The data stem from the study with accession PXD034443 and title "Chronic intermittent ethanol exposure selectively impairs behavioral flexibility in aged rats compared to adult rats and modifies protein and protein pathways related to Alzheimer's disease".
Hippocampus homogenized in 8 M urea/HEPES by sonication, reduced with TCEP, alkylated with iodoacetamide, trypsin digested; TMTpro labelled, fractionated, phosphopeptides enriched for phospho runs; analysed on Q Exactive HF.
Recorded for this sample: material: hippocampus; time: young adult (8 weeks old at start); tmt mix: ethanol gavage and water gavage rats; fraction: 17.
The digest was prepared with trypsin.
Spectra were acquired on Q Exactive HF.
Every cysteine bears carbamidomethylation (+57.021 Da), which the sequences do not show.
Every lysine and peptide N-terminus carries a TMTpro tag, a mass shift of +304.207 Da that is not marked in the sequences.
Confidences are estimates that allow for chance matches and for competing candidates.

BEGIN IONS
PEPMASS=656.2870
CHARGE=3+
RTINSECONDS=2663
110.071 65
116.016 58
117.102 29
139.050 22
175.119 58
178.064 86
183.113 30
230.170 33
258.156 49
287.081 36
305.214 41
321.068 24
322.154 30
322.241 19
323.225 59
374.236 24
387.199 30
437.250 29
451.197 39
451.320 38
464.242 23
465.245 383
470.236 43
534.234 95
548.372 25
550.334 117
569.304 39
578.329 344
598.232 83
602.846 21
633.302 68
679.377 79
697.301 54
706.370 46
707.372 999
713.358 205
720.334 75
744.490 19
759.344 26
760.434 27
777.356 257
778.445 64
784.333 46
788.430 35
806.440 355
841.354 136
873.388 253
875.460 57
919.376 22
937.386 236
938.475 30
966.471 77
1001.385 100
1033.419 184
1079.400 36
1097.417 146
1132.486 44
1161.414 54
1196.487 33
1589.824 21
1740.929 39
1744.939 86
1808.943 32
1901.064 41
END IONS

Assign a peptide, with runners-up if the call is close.
CIEVCCGSVM[+15.9949]EM[+15.9949]R
Confidence: 99%

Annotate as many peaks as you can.
y(1) = 175.12, y(2) = 322.15, y(3) = 451.20, y(4) = 598.23, y(5) = 697.30, y(6) = 784.33, y(7) = 841.35, y(8) = 1001.39, y(9) = 1161.41, b(1) = 465.25, b(2) = 578.33, b(3) = 707.37, b(4) = 806.44, b(5) = 966.47, y(2)-CH4SO = 258.16, y(3)-CH4SO = 387.20, y(4)-CH4SO = 534.23, y(5)-CH4SO = 633.30, y(6)-CH4SO = 720.33, y(7)-CH4SO = 777.36, y(8)-CH4SO = 937.39, y(9)-CH4SO = 1097.42, y(10)-CH4SO = 1196.49, b(4)-H2O = 788.43, a(1) = 437.25, a(2) = 550.33, a(3) = 679.38, a(4) = 778.45, a(5) = 938.48, internal CC = 321.07, tag ion = 305.21

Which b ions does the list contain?
b1, b2, b3, b4 and b5.